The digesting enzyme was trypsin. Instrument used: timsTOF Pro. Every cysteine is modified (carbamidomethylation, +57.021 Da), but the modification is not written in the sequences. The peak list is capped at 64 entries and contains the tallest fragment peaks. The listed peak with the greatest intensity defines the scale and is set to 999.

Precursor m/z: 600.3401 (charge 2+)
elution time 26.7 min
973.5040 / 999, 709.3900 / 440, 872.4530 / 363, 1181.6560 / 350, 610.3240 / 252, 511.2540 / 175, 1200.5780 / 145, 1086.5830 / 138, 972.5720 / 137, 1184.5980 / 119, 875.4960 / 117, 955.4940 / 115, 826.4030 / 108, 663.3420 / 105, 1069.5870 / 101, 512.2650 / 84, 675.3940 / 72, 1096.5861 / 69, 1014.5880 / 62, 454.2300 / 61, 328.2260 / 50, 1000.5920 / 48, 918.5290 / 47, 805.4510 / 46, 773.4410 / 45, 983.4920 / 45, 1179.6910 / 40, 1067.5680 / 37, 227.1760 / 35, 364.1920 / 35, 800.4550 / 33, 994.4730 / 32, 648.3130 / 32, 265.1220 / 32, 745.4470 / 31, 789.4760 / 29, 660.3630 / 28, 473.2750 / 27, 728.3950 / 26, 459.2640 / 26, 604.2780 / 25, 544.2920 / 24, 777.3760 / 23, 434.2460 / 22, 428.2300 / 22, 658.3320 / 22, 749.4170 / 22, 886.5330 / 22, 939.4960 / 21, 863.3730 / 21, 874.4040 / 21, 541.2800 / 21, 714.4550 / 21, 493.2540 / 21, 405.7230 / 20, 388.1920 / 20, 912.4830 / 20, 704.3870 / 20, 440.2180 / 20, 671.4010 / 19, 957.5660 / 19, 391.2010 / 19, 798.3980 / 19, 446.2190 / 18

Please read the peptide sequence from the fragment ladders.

Precursor neutral mass is 1198.666 Da (m/z 600.3401, charge state 2+).

The y series is read from the C-terminus and starts from water plus a proton (19.018):
y ion 454.2300: +435.2122 = a stretch of undetermined residues
y ion 511.2540: +57.0240 = G
y ion 610.3240: +99.0700 = V
y ion 709.3900: +99.0660 = V
y ion 872.4530: +163.0630 = Y
y ion 973.5040: +101.0510 = T
y ion 1086.5830: +113.0790 = L/I
Taking the last y ion from MH+ leaves 113.09 = L/I

Here is the b series, read from the N-terminus and starting from a proton (1.007):
b2 227.1760: +226.1687 = a gap consistent with L/I + L/I
b3 328.2260: +101.0500 = T

Result: LLTYVVG{435.2122}, incomplete where a mass is shown. Mass does not tell L from I, so L stands for either.

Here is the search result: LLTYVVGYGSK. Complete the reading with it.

YGSK weighs 435.212, for the gap of 435.2122.
The whole peptide comes to 1198.660 Da, against 1198.666 measured.

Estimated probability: 0.99
Fragment annotation: 227.1760 = b2, 328.2260 = b3, 454.2300 = y4, 473.2750 = b4-H2O, 511.2540 = y5, 610.3240 = y6, 709.3900 = y7, 872.4530 = y8, 955.4940 = y9-H2O, 973.5040 = y9, 1086.5830 = y10